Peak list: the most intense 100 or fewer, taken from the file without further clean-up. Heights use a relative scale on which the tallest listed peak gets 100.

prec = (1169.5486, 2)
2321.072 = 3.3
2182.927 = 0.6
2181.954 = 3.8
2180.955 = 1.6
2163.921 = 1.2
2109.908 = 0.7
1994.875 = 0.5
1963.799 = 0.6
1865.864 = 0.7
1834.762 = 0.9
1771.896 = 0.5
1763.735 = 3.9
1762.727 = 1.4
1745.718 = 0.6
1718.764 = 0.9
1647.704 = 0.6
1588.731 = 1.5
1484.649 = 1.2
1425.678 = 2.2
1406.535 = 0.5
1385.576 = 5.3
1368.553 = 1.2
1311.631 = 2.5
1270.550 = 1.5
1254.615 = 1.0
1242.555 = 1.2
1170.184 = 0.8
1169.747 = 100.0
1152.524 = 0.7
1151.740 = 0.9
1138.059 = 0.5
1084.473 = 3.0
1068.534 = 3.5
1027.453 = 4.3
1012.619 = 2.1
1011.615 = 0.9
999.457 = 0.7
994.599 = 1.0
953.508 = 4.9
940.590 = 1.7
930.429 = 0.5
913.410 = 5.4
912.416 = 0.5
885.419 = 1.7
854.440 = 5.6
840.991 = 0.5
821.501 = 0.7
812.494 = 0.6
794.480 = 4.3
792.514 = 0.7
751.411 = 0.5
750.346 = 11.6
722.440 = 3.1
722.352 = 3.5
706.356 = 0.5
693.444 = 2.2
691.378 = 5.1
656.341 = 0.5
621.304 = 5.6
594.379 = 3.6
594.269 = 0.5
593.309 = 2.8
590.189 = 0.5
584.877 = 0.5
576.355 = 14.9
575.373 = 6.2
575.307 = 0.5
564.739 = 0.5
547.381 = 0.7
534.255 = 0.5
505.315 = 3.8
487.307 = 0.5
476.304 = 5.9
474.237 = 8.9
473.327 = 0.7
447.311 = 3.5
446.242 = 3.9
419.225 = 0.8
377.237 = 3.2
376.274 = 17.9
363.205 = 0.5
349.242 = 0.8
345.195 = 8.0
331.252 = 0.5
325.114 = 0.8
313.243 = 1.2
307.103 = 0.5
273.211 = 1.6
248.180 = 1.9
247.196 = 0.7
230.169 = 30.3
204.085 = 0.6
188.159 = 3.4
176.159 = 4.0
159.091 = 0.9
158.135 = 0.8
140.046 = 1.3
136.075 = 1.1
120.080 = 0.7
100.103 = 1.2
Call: (tmt)-DEFEYNGWDVYDAEK(tmt)
Estimated confidence: 99%
Mods: a TMT 6/10/11-plex tag on the N-terminus and a TMT 6/10/11-plex tag on K15; Theoretical neutral mass: 2337.0843 Da; Explained intensity: 47%; Bonds covered: 14 of 14; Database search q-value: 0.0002
Interpreted peaks: 230.169 cleaved tag; 376.274 y1; 576.355 y3; 750.346 b4; 474.237 b2; 345.195 b1; 621.304 b3; 854.440 y5; 913.410 b5; 1385.576 b9; 691.378 y4; 953.508 y6; 1027.453 b6; 446.242 a2; 505.315 y2; 1068.534 y7; 722.352 a4; 1084.473 b7; 593.309 a3; 1311.631 y9; 1425.678 y10; 885.419 a5; 1270.550 b8; 1588.731 y11; 1762.727 b12; 1368.553 b9-NH3; 1242.555 a8; 1484.649 b10; 136.075 imm. Y; 1254.615 y8; 159.091 imm. W; 120.080 imm. F; 999.457 a6; 1647.704 b11; 1745.718 b12-NH3; 487.307 y2-H2O

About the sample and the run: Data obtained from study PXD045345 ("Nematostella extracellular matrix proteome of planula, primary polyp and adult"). The sample was sourced from Nematostella vectensis. The sample: material: decellularized mesoglea (extracellular matrix). The protease here was trypsin. Tandem mass spectra were obtained on Q Exactive.